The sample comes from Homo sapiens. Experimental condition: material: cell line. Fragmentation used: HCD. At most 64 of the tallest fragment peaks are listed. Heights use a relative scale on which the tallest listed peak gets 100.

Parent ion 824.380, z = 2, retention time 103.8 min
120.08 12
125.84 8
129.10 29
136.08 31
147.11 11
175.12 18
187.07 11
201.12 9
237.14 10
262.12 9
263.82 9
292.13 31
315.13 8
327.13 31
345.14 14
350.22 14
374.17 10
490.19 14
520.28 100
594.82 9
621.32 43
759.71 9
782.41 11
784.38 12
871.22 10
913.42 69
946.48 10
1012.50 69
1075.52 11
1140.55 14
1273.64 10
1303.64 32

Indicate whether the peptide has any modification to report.
None to report.

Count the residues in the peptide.
A total of 14 residues.

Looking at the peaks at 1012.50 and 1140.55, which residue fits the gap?
The step is 128.05; glutamine (Q) has residue mass 128.06 and matches it.

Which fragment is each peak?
{"y1": 147.11, "y4": 520.28, "y5": 621.32, "y6": 784.38, "y7": 913.42, "y8": 1012.50, "y9": 1140.55, "y10": 1303.64, "b2": 187.07, "b4": 345.14, "y1-H2O": 129.10, "b4-H2O": 327.13, "b5-H2O": 490.19, "YQ internal": 292.13, "PFE internal": 374.17, "Imm-F": 120.08, "Imm-Y": 136.08}

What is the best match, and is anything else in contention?
ADGTYQVEYTPFEK
Match confidence: 99%

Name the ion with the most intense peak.
m/z 520.28 is due to y4, that is, the last 4 residues (PFEK), charge 1+.

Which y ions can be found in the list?
y1, y4, y5, y6, y7, y8, y9 and y10.

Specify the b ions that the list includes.
b2 and b4.